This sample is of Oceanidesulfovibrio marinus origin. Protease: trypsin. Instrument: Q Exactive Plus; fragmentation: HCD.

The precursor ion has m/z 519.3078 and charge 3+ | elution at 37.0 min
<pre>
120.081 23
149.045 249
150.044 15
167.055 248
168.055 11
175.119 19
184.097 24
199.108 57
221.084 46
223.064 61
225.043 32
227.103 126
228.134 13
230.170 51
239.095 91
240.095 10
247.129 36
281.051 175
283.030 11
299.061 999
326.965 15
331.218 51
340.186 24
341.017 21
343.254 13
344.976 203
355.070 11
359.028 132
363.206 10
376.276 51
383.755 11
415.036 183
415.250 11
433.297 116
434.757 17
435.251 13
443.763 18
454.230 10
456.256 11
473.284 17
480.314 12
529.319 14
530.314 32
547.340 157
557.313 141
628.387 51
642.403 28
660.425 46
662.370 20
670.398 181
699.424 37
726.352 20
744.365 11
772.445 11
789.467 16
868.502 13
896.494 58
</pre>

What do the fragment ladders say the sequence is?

For precursor m/z 519.3078 and charge 3+: neutral mass 1554.902 Da.

y ladder, starting at 19.018 for water plus a proton, read from the C-terminus:
y1 376.276: +357.258 = K(+229.16)
y2 433.297: +57.021 = G
y3 547.340: +114.043 = N
y4 660.425: +113.085 = L/I
y5 789.467: +129.042 = E
Step from the last y ion to MH+: 766.44 = unidentified residues

b-ion series, N-terminus onward, starting at 1.007 (a proton):
b1 331.218: +330.211 = T with the terminal +229.16
b3 557.313: +226.095 = possibly E + P
b4 670.398: +113.085 = L/I
b6 896.494: +226.096 = possibly E + P

Across the two ladders, b 670.398 to the complement of y 789.467: 97.05 = P

These steps get as far as [TMT6plex]-T(226.095 Da)LPELNGK[TMT6plex], leaving the gaps open. Each L may be isoleucine.

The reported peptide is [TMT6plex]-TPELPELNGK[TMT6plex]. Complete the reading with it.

226.095: PE, 226.095 by calculation
The peptide's calculated mass is 1554.902 Da.

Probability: 99%
Fragment annotation: 376.276: y1, 433.297: y2, 547.340: y3, 660.425: y4, 789.467: y5, 443.763: y6++, 331.218: b1, 557.313: b3, 670.398: b4, 896.494: b6, 530.314: y3-NH3, 772.445: y5-NH3, 868.502: y6-H2O, 434.757: y6-H2O++, 435.251: y6-NH3++, 529.319: a3, 642.403: a4, 340.186: internal PEL, 454.230: internal PELN, 230.170: whole tag